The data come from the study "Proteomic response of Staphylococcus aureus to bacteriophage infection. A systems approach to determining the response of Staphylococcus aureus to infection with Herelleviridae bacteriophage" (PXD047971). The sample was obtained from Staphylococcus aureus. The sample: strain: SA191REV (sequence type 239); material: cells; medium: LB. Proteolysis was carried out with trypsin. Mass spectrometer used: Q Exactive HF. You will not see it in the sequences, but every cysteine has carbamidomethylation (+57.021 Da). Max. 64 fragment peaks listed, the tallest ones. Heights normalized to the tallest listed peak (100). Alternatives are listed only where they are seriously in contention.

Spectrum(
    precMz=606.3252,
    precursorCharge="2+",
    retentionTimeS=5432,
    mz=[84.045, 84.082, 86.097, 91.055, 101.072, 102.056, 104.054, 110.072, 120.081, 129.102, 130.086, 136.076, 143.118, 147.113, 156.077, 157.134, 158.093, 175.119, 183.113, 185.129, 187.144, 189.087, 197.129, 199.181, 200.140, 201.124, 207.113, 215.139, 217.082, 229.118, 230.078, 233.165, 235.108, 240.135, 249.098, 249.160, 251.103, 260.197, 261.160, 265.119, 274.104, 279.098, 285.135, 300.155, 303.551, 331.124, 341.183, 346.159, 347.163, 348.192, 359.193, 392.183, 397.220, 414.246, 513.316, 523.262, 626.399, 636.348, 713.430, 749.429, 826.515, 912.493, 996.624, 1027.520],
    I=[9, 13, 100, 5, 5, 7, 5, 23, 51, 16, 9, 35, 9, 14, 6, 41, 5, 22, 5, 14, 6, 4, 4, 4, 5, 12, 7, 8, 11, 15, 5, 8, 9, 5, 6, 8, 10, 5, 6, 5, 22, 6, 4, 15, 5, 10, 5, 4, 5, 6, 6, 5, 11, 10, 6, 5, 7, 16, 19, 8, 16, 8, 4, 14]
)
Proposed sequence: AIDYILNSFR
P(correct): 0.99
Chemical formula: C56H86N14O16; Calculated monoisotopic mass: 1210.6346 Da; Mass error: +1.0 ppm; Intensity explained: 53%; Precursor neutral mass: 1210.636 Da
Annotation:
  86.10 immonium L/I
  120.08 immonium F
  136.08 immonium Y
  157.13 a2
  158.09 y1-NH3
  175.12 y1
  185.13 b2
  201.12 int(ID-CO)
  207.11 int(SF-CO)
  229.12 int(ID)
  235.11 int(SF)
  251.10 int(DY-CO)
  279.10 int(DY)
  300.16 b3
  392.18 int(IDY)
  523.26 y4
  636.35 y5
  749.43 y6
  912.49 y7
  1027.52 y8